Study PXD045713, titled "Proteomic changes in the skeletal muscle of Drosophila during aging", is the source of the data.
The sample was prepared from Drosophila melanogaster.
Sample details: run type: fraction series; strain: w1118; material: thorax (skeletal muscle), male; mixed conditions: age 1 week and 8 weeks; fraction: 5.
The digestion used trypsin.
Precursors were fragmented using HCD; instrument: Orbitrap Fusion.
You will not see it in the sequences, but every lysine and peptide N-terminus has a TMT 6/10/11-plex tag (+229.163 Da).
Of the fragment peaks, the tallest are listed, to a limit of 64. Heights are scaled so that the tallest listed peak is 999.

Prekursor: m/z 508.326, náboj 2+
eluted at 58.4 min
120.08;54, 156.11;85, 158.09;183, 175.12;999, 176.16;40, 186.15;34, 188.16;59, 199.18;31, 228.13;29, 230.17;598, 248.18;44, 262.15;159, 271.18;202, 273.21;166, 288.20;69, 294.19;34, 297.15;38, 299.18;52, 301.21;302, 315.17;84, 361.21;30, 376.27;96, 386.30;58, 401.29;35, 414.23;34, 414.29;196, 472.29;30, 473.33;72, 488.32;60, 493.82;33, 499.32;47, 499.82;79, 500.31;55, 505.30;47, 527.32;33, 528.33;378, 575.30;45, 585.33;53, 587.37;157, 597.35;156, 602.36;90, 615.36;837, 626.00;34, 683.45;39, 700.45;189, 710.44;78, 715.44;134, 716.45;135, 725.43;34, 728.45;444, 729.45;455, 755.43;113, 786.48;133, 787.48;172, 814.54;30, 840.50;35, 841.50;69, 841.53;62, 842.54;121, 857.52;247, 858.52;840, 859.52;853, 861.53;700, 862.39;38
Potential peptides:
  AINSLLR 0.50
  ALNSLLR 0.50
The sequence fits with Ile and with Leu.
Neutral mass: 1014.637 Da
Fragment matches for the first candidate:
y1-NH3: 158.09
y1: 175.12
int. IN: 228.13
tag ion: 230.17
y2-NH3: 271.18
a1: 273.21
y2: 288.20
int. INS-H2O: 297.15
b1: 301.21
int. INS: 315.17
a2: 386.30
y3: 401.29
b2: 414.29
y4: 488.32
prec-H2O^2+: 499.32
b3: 528.33
y5-NH3: 585.33
a4: 587.37
b4-H2O: 597.35
y5: 602.36
b4: 615.36
a5: 700.45
b5-H2O: 710.44
y6: 715.44
b5: 728.45
b6: 841.53